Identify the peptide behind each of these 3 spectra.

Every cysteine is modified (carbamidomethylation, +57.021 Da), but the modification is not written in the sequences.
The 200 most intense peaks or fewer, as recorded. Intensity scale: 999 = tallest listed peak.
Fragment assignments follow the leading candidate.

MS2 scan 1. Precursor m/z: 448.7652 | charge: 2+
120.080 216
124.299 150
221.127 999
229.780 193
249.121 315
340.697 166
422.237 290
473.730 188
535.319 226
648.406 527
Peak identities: 120.080 immonium F, 221.127 a2, 249.121 b2, 422.237 y4, 535.319 y5, 648.406 y6
Suggested sequence: TFIIFAGK
Estimated confidence: 90%
Other candidates: n/a

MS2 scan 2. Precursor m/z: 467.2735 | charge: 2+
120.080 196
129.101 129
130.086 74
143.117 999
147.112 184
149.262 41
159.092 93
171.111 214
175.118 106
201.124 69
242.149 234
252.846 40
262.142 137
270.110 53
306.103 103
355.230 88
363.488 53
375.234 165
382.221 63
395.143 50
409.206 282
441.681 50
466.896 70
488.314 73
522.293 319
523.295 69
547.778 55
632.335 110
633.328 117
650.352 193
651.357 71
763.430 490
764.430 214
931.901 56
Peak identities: 120.080 immonium F, 129.101 y1-H2O, 130.086 y1-NH3, 143.117 a2, 147.112 y1, 171.111 b2, 242.149 internal LQ, 262.142 y2, 355.230 internal ILQ, 382.221 y6²⁺, 409.206 y3, 522.293 y4, 523.295 y4+i, 632.335 y5-H2O, 633.328 y5-NH3, 650.352 y5, 651.357 y5+i, 763.430 y6, 764.430 y6+i
Suggested sequence: GILQLFDK
Estimated confidence: 99%
Other candidates: n/a

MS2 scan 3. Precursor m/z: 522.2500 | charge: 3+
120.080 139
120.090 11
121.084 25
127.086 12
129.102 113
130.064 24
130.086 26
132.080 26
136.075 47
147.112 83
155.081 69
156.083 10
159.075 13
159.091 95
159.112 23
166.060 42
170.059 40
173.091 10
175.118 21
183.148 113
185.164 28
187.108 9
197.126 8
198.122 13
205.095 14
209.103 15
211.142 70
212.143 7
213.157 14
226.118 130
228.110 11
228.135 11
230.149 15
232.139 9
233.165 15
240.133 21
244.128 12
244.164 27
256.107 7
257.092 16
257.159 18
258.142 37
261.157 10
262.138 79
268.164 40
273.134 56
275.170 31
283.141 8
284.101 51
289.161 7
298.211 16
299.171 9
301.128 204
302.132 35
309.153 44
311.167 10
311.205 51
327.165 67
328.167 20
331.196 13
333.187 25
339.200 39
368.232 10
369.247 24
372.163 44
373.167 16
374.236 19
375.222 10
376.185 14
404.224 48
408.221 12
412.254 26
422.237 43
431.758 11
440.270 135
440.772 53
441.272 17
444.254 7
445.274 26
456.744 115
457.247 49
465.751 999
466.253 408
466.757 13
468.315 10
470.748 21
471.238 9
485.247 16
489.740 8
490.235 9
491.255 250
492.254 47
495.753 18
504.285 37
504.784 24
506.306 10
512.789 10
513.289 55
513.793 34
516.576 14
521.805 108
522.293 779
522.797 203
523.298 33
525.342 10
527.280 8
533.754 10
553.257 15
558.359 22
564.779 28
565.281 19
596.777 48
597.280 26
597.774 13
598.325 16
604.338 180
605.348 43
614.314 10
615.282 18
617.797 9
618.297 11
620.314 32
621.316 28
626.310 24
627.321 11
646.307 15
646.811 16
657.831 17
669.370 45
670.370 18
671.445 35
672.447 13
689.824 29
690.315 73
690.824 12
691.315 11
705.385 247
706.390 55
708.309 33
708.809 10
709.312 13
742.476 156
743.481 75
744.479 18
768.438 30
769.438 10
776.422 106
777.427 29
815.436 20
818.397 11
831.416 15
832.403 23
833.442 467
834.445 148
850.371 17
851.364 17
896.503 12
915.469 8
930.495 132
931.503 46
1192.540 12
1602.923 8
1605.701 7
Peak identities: 129.102 y1-H2O, 130.086 y1-NH3, 147.112 y1, 159.091 immonium W, 244.164 y2, 256.107 b2-H2O, 331.196 y3, 495.753 y9²⁺, 516.576 precursor-NH3³⁺, 553.257 y10²⁺, 564.779 y11-CH4SO²⁺, 565.281 y11-CH4SO²⁺+i, 596.777 y11²⁺, 597.280 y11²⁺+i, 614.314 y12-CH4SO²⁺, 626.310 y6-CH4SO, 646.307 y12²⁺, 646.811 y12²⁺+i, 689.824 y13²⁺, 690.315 y6, 691.315 y6+i, 818.397 y7, 1192.540 y11
Suggested sequence: WSVSDATKPM[Oxidation]DSPK
Estimated confidence: 90%
Other candidates: n/a

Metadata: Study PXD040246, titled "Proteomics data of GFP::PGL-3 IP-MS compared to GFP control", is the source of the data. Source species: Caenorhabditis elegans. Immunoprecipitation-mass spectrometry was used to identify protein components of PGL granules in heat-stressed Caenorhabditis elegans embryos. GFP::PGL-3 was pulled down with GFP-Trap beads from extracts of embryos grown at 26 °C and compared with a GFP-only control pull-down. Enzymatic digestion was performed using trypsin. Instrument used: Orbitrap Exploris 480. Fragmentation used: HCD.